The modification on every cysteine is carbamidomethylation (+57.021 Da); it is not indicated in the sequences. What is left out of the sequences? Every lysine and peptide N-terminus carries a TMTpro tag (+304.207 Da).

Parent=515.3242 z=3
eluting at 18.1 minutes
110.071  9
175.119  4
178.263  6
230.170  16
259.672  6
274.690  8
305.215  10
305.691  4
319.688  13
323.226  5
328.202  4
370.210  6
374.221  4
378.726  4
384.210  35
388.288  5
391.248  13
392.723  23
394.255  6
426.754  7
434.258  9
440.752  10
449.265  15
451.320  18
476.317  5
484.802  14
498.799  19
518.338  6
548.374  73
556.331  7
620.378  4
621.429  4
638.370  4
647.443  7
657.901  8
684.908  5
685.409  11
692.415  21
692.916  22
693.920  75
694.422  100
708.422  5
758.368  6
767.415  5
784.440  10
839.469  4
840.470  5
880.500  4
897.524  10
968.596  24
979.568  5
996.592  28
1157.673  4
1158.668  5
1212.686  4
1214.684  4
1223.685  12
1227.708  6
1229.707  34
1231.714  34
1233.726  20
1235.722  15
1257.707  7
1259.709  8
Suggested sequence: GRHEIVPK, probability 99%
Calculated mass: 1542.9491 Da
Explained intensity: 39%
Bonds covered: 6 of 7
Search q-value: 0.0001
From protein: Proteasome subunit alpha type-3 (Psma3, O70435)
Taxon: Mus musculus
Observed mass: 1542.951 Da
Order taken from the database: G1-R2
Labelled peaks: 548.374 (y2+) | 384.210 (b4-NH3++) | 996.592 (b6+) | 968.596 (a6+) | 392.723 (b4++) | 498.799 (b6++) | 451.320 (y1+) | 449.265 (b5++) | 319.688 (b3-NH3++) | 784.440 (b4+) | 440.752 (b5-NH3++) | 897.524 (b5+) | 305.215 (intact tag) | 110.071 (imm H) | 274.690 (y2++) | 647.443 (y3+) | 518.338 (b2+) | 259.672 (b2++) | 767.415 (b4-NH3+) | 979.568 (b6-NH3+) | 880.500 (b5-NH3+) | 638.370 (b3-NH3+) | 328.202 (b3++)

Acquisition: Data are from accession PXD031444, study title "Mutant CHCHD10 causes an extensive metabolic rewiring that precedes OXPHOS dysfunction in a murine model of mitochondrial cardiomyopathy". The sample material stems from Mus musculus. Experimental condition: material: heart. enzyme=trypsin. Instrument: Orbitrap Fusion Lumos (fragmentation by HCD).